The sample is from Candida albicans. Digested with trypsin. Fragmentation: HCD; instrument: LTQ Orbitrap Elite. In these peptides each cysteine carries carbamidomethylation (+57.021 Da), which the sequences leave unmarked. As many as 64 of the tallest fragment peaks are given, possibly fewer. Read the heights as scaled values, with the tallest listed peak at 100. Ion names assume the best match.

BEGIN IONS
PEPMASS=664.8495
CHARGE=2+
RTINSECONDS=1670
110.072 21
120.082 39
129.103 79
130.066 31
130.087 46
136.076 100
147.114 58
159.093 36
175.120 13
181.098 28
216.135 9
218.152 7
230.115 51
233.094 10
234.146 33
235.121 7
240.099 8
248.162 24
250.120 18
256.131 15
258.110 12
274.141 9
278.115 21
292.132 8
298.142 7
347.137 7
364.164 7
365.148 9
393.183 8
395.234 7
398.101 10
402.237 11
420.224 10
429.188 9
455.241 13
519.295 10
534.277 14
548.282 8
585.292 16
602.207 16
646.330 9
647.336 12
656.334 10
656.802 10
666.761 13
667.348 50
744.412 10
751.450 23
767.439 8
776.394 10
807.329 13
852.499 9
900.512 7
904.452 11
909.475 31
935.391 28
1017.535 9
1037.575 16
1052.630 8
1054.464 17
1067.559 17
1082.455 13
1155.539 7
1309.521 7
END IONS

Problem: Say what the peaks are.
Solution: Imm-Y 136.076, y1-H2O 129.103, y1 147.114, y1-NH3 130.087, Imm-W 159.093, y2 234.146, b7 909.475, Imm-H 110.072, y8 1037.575, b4 585.292, y4 534.277, b7^2 455.241, p-NH3^2 656.334, y6 744.412, y8^2 519.295, y3 420.224, y2-H2O 216.135, b3 429.188, b2 292.132, b8^2 548.282, y7 900.512

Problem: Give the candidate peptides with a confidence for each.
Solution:
1. YQHRPINWSK 99%
Probably co-isolated: NYERDEQFTK (2+), giving y2 248.162, b2 278.115, y3 395.234, b6 807.329, b7 935.391, b8 1082.455